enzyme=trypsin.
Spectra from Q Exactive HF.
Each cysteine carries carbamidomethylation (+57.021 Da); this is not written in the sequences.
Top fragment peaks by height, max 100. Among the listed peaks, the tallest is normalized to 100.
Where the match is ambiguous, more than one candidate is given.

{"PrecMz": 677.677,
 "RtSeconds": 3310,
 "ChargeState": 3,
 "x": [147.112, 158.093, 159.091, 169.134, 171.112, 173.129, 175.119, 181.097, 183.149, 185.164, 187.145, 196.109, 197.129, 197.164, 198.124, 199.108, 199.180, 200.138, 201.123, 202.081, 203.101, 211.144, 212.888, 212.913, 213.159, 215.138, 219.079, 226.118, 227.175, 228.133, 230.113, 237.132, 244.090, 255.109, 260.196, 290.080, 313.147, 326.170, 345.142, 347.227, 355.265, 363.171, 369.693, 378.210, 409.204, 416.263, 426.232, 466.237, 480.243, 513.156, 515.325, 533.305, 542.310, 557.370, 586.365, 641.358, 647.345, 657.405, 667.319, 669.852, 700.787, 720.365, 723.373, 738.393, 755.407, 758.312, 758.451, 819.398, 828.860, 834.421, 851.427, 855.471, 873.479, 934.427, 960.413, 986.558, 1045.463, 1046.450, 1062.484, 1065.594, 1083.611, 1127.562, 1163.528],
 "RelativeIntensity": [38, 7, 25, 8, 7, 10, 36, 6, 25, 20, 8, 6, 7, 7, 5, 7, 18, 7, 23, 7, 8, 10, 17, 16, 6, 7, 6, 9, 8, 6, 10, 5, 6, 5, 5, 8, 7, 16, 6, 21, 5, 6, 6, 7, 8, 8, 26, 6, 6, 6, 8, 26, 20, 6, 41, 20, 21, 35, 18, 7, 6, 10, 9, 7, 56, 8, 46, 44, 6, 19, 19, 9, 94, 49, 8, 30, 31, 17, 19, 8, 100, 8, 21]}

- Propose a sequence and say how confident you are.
  1) NSKPTLNITQDGDNWSLK (99%)

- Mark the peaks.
  b7	755.41
y8	934.43
y7	819.40
y1	147.11
y9-NH3	1045.46
y4	533.31
b8-NH3^2	426.23
imm(W)	159.09
y5	647.35
y3	347.23
y10	1163.53
b6	641.36
y9	1062.48
y15^2	851.43
b7^2	378.21
b3-NH3	313.15
b2	202.08
internal TQD	345.14
b7-NH3^2	369.69
y2	260.20
Further peaks fit a co-eluting peptide: ASNPLDTAAVVAAR (2+), giving y1 175.12, y4 416.26, y5 515.33, y6 586.37, y7 657.41, y8 758.45, y9 873.48, y10 986.56, y11 1083.61